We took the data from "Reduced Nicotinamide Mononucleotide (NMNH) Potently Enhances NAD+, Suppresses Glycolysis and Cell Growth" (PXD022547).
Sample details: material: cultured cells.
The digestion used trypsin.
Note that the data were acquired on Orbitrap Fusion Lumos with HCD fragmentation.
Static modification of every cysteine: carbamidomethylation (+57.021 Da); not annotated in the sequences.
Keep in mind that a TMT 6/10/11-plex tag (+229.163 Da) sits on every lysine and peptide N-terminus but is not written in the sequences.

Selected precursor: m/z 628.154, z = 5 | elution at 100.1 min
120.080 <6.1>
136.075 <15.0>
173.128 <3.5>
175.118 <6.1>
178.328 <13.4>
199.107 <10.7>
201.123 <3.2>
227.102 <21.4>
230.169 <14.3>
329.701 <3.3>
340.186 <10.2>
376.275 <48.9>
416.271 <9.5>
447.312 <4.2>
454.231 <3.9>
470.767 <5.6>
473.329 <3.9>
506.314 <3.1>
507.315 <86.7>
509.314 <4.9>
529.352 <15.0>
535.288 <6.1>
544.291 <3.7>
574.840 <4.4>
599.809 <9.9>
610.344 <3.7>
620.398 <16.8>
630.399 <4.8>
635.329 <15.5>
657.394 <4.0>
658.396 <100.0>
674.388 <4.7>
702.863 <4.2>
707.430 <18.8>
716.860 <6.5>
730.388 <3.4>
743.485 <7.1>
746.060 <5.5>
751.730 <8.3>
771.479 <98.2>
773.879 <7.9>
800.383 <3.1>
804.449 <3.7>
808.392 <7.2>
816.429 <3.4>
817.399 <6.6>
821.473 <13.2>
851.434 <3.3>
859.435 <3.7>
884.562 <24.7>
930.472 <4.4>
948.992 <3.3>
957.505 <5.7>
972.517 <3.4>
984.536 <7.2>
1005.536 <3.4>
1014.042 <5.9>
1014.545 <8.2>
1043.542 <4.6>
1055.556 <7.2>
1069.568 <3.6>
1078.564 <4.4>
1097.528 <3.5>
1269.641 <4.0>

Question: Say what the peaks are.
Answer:
658.396 → b4
771.479 → b5
507.315 → y2
376.275 → y1
884.562 → b6
227.102 → PE internal
707.430 → y4
620.398 → y3
529.352 → b3
136.075 → Y immonium
230.169 → cleaved tag
821.473 → y5
199.107 → PE-CO internal
340.186 → IPE internal
416.271 → b2
751.730 → y15+++
1014.545 → y13++ 13C
984.536 → y6
743.485 → a5
1014.042 → y13++
957.505 → y12++
630.399 → a4
1078.564 → y14++
454.231 → PELN internal
804.449 → y5-NH3
1069.568 → y14-H2O++
173.128 → SL-CO internal
1005.536 → y13-NH3++
730.388 → NEKE internal
948.992 → y12-NH3++
201.123 → SL internal

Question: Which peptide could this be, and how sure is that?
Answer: SVLELIPELNEKEEAYNSLMK, 99%